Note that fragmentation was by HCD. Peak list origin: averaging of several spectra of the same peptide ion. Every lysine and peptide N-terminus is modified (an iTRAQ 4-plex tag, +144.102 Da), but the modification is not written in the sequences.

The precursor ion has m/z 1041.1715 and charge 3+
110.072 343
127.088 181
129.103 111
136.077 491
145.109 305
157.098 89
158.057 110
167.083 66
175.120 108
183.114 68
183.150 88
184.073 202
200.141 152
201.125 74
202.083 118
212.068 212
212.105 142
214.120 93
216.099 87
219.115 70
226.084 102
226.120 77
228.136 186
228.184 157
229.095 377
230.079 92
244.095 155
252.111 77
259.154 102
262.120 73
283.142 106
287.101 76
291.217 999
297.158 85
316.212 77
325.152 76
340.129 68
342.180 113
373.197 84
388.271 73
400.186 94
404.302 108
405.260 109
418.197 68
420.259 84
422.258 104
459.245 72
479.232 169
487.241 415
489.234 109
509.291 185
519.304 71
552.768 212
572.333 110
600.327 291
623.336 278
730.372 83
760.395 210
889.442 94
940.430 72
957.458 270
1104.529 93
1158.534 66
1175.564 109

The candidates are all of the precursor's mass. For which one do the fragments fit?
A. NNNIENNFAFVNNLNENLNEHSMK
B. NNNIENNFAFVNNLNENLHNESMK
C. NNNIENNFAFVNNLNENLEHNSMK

C, which is NNNIENNFAFVNNLNENLEHNSMK. Tally of matched b and y ions: 11 for A, 11 for B and 13 for C.

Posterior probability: 0.99
Marked peaks:
y1 291.217
y2 422.258
y3 509.291
y4 623.336
y5 760.395
y6 889.442
b1 259.154
b2 373.197
b3 487.241
b4 600.327
b7 957.458
b8 1104.529
b9 1175.564
b7-NH3 940.430
b9-NH3 1158.534
a3 459.245
a4 572.333
int(NNI) 342.180
imm H 110.072
cleaved tag 145.109